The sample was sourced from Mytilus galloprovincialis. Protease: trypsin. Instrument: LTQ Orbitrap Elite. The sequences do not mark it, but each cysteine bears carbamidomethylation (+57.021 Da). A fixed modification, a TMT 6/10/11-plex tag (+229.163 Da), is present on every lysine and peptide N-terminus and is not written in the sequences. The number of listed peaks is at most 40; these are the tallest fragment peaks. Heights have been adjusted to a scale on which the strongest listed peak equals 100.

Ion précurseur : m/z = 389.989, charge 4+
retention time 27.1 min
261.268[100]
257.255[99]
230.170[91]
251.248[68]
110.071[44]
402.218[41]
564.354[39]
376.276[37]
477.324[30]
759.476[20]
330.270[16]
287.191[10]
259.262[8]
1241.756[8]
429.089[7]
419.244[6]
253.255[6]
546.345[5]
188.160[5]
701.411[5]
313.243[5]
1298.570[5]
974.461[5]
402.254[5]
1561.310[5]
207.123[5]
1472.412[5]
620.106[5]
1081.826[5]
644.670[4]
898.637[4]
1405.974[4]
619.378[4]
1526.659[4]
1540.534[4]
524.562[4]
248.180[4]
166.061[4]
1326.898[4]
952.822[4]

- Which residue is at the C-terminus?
  K, that is, lysine.

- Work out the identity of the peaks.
  - 376.276: y1 +K
- 477.324: y2 +T
- 564.354: y3 +S
- 701.411: y4 +H
- 287.191: b1 +G
- 402.218: b2 +D
- 759.476: b3 +K
- 546.345: y3-18
- 110.071: immonium H
- 230.170: whole tag

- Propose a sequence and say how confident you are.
  1) GDKPHSTK: confident

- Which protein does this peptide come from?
  Uncharacterized protein (MGAL_10B078096, A0A8B6GXI4), residues 128 to 135.

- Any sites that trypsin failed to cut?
  There are none.